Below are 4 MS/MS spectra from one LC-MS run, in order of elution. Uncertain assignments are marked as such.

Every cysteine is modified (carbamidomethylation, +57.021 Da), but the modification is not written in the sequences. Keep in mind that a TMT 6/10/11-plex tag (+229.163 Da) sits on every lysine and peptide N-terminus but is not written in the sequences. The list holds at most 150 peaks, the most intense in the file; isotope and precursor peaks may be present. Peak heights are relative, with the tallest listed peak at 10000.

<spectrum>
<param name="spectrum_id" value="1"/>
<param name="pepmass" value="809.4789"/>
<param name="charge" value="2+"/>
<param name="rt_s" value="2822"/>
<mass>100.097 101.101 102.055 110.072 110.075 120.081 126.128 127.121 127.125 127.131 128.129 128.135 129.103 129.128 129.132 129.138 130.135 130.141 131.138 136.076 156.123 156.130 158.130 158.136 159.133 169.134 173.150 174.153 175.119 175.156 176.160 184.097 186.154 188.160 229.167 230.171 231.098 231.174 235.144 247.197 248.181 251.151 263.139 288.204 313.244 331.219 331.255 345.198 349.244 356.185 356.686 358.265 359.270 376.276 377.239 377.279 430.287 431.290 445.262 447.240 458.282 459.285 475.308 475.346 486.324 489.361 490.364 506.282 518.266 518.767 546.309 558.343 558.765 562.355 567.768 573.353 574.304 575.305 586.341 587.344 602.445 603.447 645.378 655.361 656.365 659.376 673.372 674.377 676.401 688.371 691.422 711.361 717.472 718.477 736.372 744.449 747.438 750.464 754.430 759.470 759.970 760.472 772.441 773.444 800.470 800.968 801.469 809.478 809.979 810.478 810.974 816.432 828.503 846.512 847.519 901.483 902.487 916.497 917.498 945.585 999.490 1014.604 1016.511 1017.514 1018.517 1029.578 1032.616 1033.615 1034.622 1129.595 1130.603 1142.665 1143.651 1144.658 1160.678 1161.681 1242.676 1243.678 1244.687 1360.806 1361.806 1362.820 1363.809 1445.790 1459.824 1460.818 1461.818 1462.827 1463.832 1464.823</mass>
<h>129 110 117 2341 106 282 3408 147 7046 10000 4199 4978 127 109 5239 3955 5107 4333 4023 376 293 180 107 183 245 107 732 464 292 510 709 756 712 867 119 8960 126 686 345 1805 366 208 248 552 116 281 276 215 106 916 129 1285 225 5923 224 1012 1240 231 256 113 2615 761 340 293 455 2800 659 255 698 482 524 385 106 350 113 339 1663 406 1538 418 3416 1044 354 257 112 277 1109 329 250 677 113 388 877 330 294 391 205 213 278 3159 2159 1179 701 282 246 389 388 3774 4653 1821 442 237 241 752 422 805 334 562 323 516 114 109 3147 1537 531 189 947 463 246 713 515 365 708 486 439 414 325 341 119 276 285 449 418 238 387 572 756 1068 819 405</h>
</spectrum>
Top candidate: DLQSVQ[+0.9840]N[+0.9840]LLK (confidence 99%)
Intensity explained: 75% | Measured neutral mass: 1616.943 Da | Residues whose order the peaks leave open: none
Assignments:
  376.276 y_1
  489.361 y_2
  602.445 y_3
  717.472 y_4
  846.512 y_5
  945.585 y_6
  1032.616 y_7
  1160.678 y_8
  345.198 b_1
  458.282 b_2
  586.341 b_3
  673.372 b_4
  772.441 b_5
  901.483 b_6
  1016.511 b_7
  1129.595 b_8
  1242.676 b_9
  358.265 y_1-H2O
  1014.604 y_7-H2O
  1142.665 y_8-H2O
  1143.651 y_8-NH3
  655.361 b_4-H2O
  754.430 b_5-H2O
  999.490 b_7-NH3
  430.287 a_2
  558.343 a_3
  645.378 a_4
  744.449 a_5
  800.470 precursor-H2O²⁺
  800.968 precursor-NH3²⁺
  809.478 precursor²⁺
  230.171 tag ion
  126.128 reporter
  127.121 reporter
  127.125 reporter
  127.131 reporter
  128.129 reporter
  128.135 reporter
  129.128 reporter
  129.132 reporter
  129.138 reporter
  130.135 reporter
  130.141 reporter
  131.138 reporter
  231.174 tag ion iso1
  359.270 y_1-H2O iso1
  377.279 y_1 iso1
  431.290 a_2 iso1
  459.285 b_2 iso1
  490.364 y_2 iso1
  587.344 b_3 iso1
  603.447 y_3 iso1
  656.365 b_4-H2O iso1
  674.377 b_4 iso1
  718.477 y_4 iso1
  773.444 b_5 iso1
  801.469 precursor-NH3²⁺ iso1
  809.979 precursor²⁺ iso1
  810.478 precursor²⁺ iso2
  810.974 precursor²⁺ iso3
  847.519 y_5 iso1
  902.487 b_6 iso1
  1017.514 b_7 iso1
  1018.517 b_7 iso2
  1033.615 y_7 iso1
  1034.622 y_7 iso2
  1130.603 b_8 iso1
  1144.658 y_8-NH3 iso1
  1161.681 y_8 iso1
  1243.678 b_9 iso1
  1244.687 b_9 iso2

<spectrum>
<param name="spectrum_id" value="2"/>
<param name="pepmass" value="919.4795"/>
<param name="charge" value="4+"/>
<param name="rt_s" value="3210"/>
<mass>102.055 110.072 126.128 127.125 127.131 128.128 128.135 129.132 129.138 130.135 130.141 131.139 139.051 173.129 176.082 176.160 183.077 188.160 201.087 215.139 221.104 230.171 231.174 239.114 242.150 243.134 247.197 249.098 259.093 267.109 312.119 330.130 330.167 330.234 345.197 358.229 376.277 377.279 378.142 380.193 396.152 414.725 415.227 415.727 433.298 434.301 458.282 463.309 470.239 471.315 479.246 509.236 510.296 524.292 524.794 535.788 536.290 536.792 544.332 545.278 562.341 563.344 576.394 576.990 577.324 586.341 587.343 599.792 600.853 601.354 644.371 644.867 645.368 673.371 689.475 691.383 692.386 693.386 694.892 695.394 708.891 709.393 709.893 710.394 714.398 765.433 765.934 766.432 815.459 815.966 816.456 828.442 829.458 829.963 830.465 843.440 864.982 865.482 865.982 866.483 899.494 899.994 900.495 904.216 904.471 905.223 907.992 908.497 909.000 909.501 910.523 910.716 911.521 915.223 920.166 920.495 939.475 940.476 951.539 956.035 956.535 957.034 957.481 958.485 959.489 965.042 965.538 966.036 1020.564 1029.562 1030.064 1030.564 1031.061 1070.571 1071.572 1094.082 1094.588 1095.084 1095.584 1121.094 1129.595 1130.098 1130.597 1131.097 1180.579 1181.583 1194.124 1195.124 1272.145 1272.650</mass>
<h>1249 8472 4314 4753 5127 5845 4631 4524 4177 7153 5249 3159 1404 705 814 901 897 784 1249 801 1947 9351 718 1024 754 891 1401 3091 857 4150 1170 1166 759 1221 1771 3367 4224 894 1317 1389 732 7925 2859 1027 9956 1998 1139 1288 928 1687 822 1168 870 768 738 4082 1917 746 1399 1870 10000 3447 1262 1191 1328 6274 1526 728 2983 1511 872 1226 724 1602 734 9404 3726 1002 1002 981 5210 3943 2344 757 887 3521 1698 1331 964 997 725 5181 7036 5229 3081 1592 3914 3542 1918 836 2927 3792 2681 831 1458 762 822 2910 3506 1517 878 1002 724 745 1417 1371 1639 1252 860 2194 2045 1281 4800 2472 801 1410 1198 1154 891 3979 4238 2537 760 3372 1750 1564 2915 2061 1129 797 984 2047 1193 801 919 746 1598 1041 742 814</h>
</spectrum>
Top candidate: DLPQAVGHLQQQ[+0.9840]LN[+0.9840]GLSVGDSHESEDILSK (confidence 50%); else DLPQAVGHLQQQLN[+0.9840]GLSVGDSHESEDILSK picked at isotope +1 (confidence 10%); else something else (confidence 40%)
Measured neutral mass: 3673.889 Da
Assignments (best match):
  376.277 y_1
  463.309 y_2
  576.394 y_3
  689.475 y_4
  1020.564 y_7
  345.197 b_1
  458.282 b_2
  910.523 b_7
  524.292 b_8²⁺
  644.867 b_10²⁺
  708.891 b_11²⁺
  1094.082 b_19²⁺
  1029.562 b_8-H2O
  915.223 precursor-NH3⁴⁺
  102.055 immonium E
  110.072 immonium H
  230.171 tag ion
  126.128 reporter
  127.125 reporter
  127.131 reporter
  128.128 reporter
  128.135 reporter
  129.132 reporter
  129.138 reporter
  130.135 reporter
  130.141 reporter
  131.139 reporter
  231.174 tag ion iso1
  377.279 y_1 iso1
  524.794 b_8²⁺ iso1
  645.368 b_10²⁺ iso1
  709.393 b_11²⁺ iso1
  709.893 b_11²⁺ iso2
  710.394 b_11²⁺ iso3
  911.521 b_7 iso1
  1030.564 b_8-H2O iso1
  1094.588 b_19²⁺ iso1
  1095.084 b_19²⁺ iso2
  1095.584 b_19²⁺ iso3

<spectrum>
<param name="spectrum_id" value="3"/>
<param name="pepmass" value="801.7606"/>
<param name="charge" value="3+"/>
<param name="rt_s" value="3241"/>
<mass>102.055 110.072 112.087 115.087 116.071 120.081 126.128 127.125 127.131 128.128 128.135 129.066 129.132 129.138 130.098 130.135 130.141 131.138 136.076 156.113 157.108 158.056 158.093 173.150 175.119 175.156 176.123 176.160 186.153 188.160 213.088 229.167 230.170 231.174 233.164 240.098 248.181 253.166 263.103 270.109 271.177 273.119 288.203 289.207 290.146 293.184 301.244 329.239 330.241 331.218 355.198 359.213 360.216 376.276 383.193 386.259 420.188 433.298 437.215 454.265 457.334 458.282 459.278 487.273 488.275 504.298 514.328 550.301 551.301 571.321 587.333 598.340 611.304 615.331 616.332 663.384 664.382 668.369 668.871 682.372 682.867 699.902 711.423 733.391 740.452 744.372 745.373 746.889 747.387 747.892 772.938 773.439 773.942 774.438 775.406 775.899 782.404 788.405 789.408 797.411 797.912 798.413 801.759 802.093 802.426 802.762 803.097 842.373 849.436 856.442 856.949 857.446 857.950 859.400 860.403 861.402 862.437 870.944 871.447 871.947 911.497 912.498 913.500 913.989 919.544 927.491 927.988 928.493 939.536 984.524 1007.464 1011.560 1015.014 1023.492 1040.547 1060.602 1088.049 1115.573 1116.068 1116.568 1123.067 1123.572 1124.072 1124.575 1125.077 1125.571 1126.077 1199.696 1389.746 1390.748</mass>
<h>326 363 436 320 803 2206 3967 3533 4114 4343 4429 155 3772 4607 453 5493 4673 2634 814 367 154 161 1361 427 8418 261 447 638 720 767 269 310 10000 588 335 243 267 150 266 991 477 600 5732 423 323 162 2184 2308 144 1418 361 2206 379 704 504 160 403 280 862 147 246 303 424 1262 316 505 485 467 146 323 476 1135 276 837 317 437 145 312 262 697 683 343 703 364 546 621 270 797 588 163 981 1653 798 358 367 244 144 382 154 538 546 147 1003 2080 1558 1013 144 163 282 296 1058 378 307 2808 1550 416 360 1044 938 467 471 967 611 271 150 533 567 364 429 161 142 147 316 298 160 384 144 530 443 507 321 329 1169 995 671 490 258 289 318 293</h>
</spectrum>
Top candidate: EQQEDFKETFLLFDR (confidence 75%); else something else (confidence 25%)
Measured neutral mass: 2402.260 Da
Assignments:
  175.119 y_1
  290.146 y_2
  437.215 y_3
  550.301 y_4
  663.384 y_5
  911.497 y_7
  1040.547 y_8
  772.938 y_10²⁺
  359.213 b_1
  487.273 b_2
  615.331 b_3
  744.372 b_4
  859.400 b_5
  682.372 b_7²⁺
  746.889 b_8²⁺
  797.411 b_9²⁺
  870.944 b_10²⁺
  927.491 b_11²⁺
  157.108 y_1-H2O
  158.093 y_1-NH3
  273.119 y_2-NH3
  420.188 y_3-NH3
  842.373 b_5-NH3
  788.405 b_9-H2O²⁺
  862.437 b_10-NH3²⁺
  331.218 a_1
  459.278 a_2
  587.333 a_3
  801.759 precursor³⁺
  102.055 immonium E
  112.087 immonium R-NH3
  120.081 immonium F
  230.170 tag ion
  126.128 reporter
  127.125 reporter
  127.131 reporter
  128.128 reporter
  128.135 reporter
  129.132 reporter
  129.138 reporter
  130.135 reporter
  130.141 reporter
  131.138 reporter
  176.123 y_1 iso1
  231.174 tag ion iso1
  360.216 b_1 iso1
  488.275 b_2 iso1
  551.301 y_4 iso1
  616.332 b_3 iso1
  664.382 y_5 iso1
  745.373 b_4 iso1
  747.387 b_8²⁺ iso1
  747.892 b_8²⁺ iso2
  773.439 y_10²⁺ iso1
  773.942 y_10²⁺ iso2
  774.438 y_10²⁺ iso3
  797.912 b_9²⁺ iso1
  798.413 b_9²⁺ iso2
  802.093 precursor³⁺ iso1
  802.426 precursor³⁺ iso2
  802.762 precursor³⁺ iso3
  860.403 b_5 iso1
  861.402 b_5 iso2
  871.447 b_10²⁺ iso1
  871.947 b_10²⁺ iso2
  927.988 b_11²⁺ iso1
  928.493 b_11²⁺ iso2

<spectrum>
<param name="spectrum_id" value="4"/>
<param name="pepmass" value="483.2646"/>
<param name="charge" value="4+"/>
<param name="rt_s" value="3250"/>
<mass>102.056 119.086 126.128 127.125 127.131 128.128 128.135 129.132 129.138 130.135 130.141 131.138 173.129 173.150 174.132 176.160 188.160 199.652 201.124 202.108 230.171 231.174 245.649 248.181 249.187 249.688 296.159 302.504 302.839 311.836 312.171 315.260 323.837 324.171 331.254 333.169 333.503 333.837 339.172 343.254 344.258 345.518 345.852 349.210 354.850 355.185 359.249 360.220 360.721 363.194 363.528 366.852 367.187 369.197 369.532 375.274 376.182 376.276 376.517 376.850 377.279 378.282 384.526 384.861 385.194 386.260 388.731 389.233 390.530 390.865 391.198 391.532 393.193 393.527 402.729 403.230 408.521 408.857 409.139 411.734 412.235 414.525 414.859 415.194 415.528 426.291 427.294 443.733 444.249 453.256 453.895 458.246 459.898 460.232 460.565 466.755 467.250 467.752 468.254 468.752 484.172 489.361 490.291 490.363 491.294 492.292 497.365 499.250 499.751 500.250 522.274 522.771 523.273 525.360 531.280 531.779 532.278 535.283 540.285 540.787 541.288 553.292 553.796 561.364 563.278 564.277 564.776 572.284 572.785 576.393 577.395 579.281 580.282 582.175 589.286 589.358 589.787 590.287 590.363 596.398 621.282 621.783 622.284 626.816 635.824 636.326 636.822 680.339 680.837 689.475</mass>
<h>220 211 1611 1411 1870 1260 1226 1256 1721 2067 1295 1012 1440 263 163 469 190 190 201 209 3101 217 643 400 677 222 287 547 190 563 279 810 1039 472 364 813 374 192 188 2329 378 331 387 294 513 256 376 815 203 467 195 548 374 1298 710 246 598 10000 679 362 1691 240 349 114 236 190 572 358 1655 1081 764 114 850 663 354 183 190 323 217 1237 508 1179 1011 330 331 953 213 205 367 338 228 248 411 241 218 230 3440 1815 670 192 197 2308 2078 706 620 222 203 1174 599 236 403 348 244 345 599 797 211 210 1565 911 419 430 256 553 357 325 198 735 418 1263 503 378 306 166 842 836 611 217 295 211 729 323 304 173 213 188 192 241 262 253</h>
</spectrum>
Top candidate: IM[+15.9949]VALGEEDLSIK, carrying a calcium ion in place of two protons (+37.947 Da) at an undetermined site (confidence 90%)
Measured neutral mass: 1929.029 Da
Assignments:
  376.276 y_1
  489.361 y_2
  576.393 y_3
  689.475 y_4
  579.281 y_8²⁺
  635.824 y_9²⁺
  343.254 b_1
  490.291 b_2
  589.358 b_3
  359.249 y_1-NH3
  626.816 y_9-H2O²⁺
  426.291 b_2-CH4SO
  525.360 b_3-CH4SO
  596.398 b_4-CH4SO
  315.260 a_1
  561.364 a_3
  409.139 int. ALGE[+37.9469]
  102.056 immonium E
  230.171 tag ion
  126.128 reporter
  127.125 reporter
  127.131 reporter
  128.128 reporter
  128.135 reporter
  129.132 reporter
  129.138 reporter
  130.135 reporter
  130.141 reporter
  131.138 reporter
  231.174 tag ion iso1
  344.258 b_1 iso1
  377.279 y_1 iso1
  378.282 y_1 iso2
  427.294 b_2-CH4SO iso1
  490.363 y_2 iso1
  491.294 b_2 iso1
  577.395 y_3 iso1
  590.363 b_3 iso1
  636.326 y_9²⁺ iso1
  636.822 y_9²⁺ iso2

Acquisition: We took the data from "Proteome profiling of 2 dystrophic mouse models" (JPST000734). Material from Mus musculus was analysed. Conditions of this sample: strain: C57BL/6 background; material: tibialis anterior muscle; health: mixed: healthy and Duchenne muscular dystrophy models; time: 80 weeks of age; multiplexed genotypes: wild type, mdx, mdx52 (3 mice each); fraction: IEF fraction 28. Proteolysis: trypsin. MS/MS on Q Exactive, fragmentation by HCD.